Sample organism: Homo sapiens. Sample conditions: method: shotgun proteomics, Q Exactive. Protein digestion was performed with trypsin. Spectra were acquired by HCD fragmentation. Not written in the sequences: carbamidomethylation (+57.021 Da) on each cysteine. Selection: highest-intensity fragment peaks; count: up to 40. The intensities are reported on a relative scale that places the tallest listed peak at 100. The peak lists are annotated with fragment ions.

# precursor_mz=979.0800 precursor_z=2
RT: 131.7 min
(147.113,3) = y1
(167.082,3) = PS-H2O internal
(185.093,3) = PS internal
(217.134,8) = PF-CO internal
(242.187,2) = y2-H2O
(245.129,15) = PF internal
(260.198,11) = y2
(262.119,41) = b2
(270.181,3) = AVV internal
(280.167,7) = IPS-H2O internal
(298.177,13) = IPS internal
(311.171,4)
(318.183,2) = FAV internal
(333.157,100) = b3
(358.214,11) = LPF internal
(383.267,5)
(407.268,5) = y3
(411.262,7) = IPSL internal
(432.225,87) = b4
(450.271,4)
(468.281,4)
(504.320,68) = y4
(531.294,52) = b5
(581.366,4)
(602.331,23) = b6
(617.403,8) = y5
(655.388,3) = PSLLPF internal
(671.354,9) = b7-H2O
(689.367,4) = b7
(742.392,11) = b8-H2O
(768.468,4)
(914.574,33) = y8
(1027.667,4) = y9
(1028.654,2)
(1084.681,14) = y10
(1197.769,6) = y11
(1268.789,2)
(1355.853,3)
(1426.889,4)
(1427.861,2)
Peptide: [Carbamyl]-AFAVVASALGIPSLLPFLK - 99%
Modified residues: carbamylation on the N-terminus
Bonds covered: 15 of 18
Organism: Homo sapiens